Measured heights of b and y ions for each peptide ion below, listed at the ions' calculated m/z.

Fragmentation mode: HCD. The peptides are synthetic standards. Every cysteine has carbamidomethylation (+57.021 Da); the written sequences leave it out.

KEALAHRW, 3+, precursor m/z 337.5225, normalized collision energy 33
(205.10 20) = y1
(249.63 400) = y3^2
(258.14 30) = b2
(285.15 210) = y4^2
(329.18 60) = b3
(341.69 150) = y5^2
(361.20 380) = y2
(377.21 80) = y6^2
(441.73 30) = y7^2
(442.27 30) = b4
(498.26 710) = y3
(569.29 1000) = y4
(682.38 370) = y5
(753.42 110) = y6

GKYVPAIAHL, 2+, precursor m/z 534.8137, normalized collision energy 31
(186.12 440) = b2
(269.16 300) = y2
(311.19 40) = y6^2
(340.20 150) = y3
(349.19 260) = b3
(448.26 350) = b4
(453.28 60) = y4
(469.27 50) = b9^2
(506.30 20) = y9^2
(524.32 30) = y5
(616.35 10) = b6
(621.37 1000) = y6
(720.44 190) = y7
(729.43 10) = b7
(800.47 50) = b8
(883.50 270) = y8

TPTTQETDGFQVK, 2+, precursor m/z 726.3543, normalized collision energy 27
(147.11 260) = y1
(199.11 450) = b2
(246.18 240) = y2
(300.16 190) = b3
(374.24 120) = y3
(401.20 190) = b4
(521.31 70) = y4
(526.26 90) = y9^2
(529.26 180) = b5
(576.78 50) = y10^2
(578.33 390) = y5
(627.30 140) = y11^2
(658.30 210) = b6
(675.83 1000) = y12^2
(693.36 180) = y6
(759.35 60) = b7
(794.40 450) = y7
(874.38 150) = b8
(923.45 560) = y8
(931.40 80) = b9
(1051.51 420) = y9
(1078.47 90) = b10
(1152.55 510) = y10
(1206.53 120) = b11
(1253.60 390) = y11
(1305.60 90) = b12